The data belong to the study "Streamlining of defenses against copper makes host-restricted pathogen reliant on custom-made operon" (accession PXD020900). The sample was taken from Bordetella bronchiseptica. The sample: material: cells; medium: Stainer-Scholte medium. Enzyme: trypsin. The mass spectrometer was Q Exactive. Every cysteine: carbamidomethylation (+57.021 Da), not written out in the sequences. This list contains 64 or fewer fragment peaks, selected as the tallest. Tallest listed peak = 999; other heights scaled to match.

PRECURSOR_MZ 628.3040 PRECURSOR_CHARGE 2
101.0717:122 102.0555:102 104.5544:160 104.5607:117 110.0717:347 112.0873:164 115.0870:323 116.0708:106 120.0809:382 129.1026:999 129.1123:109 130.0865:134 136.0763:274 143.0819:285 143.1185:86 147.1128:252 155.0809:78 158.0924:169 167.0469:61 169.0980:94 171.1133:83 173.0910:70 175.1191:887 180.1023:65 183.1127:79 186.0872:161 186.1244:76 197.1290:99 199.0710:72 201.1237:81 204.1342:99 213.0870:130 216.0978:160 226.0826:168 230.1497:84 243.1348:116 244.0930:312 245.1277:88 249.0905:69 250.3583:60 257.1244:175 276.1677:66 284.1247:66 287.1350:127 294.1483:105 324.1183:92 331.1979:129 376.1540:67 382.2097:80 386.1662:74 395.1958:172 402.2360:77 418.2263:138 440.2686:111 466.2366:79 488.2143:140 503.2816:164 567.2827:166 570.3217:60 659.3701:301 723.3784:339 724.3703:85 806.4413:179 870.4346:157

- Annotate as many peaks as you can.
  102.0555  immonium E
115.0870  a2
120.0809  immonium F
129.1026  y1-H2O
130.0865  y1-NH3
143.0819  b2
147.1128  y1
230.1497  y2-CH4SO
257.1244  b3
294.1483  y2
331.1979  y3-CH4SO
386.1662  b4
395.1958  y3
402.2360  y4-CH4SO
466.2366  y4
503.2816  y5-CH4SO
567.2827  y5
659.3701  y7-CH4SO
723.3784  y7
806.4413  y8-CH4SO
870.4346  y8

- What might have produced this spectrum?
  AANEFGVTATM(+15.99)K (99%)

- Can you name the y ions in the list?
  y1, y2, y3, y4, y5, y7 and y8.